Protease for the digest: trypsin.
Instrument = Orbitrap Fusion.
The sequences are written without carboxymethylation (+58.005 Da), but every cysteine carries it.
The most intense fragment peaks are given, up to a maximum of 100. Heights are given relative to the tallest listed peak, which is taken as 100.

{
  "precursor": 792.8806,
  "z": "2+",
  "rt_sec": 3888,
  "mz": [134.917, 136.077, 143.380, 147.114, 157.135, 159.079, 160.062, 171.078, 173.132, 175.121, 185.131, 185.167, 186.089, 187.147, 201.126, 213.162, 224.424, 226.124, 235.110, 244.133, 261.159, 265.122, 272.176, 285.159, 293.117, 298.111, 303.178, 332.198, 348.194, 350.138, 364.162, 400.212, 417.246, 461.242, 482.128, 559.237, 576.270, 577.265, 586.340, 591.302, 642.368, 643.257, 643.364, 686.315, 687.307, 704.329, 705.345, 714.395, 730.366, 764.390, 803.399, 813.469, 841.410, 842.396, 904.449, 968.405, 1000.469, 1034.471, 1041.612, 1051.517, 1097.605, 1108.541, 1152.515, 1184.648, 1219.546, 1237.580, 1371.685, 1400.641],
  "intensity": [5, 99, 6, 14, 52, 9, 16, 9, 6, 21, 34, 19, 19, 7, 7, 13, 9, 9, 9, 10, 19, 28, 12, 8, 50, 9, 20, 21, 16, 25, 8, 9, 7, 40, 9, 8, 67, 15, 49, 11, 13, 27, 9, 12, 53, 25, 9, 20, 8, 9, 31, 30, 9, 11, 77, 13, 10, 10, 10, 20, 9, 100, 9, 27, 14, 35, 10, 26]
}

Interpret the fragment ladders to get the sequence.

Converting the precursor at m/z 792.8806 (2+) to neutral mass gives 1583.747 Da.

Stepping through the y ions from the C-terminus, beginning from water plus a proton (19.018):
y1 147.114: +128.096 = K
y2 261.159: +114.045 = N
y3 332.198: +71.039 = A
y4 461.242: +129.044 = E
y5 576.270: +115.028 = tentatively D
y6 704.329: +128.059 = Q
y7 803.399: +99.070 = V
y8 904.449: +101.050 = T
y9 1051.517: +147.068 = F
y10 1108.541: +57.024 = G
y11 1237.580: +129.039 = E
y12 1400.641: +163.061 = Y
MH+ exceeds the last y ion by 184.11, corresponding to perhaps A + L/I (order unknown)

For the b series, read from the N-terminus and start from a proton (1.007):
b2 185.131: +184.124 = perhaps A + L/I (order unknown)
b3 348.194: +163.063 = Y

Together the steps give <gap 184.124>YEGFTVQ<gap 115.028>EANK, with each open stretch written as its mass.

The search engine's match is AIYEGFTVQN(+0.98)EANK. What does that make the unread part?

AI weighs 184.121, for the gap of 184.124.
N(+0.98) weighs 115.027, for the gap of 115.028.
Total: 1583.747 Da calculated, 1583.747 Da from the precursor.

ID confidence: confident
Fragment assignments:
136.077 immonium Y
147.114 y1
157.135 a2
173.132 internal TV-CO
185.131 b2
186.089 internal AN
201.126 internal TV
244.133 y2-NH3
261.159 y2
265.122 internal YE-CO
293.117 internal YE
332.198 y3
348.194 b3
350.138 internal YEG
461.242 y4
559.237 y5-NH3
576.270 y5
686.315 y6-H2O
687.307 y6-NH3
704.329 y6
803.399 y7
904.449 y8
1051.517 y9
1108.541 y10
1237.580 y11
1400.641 y12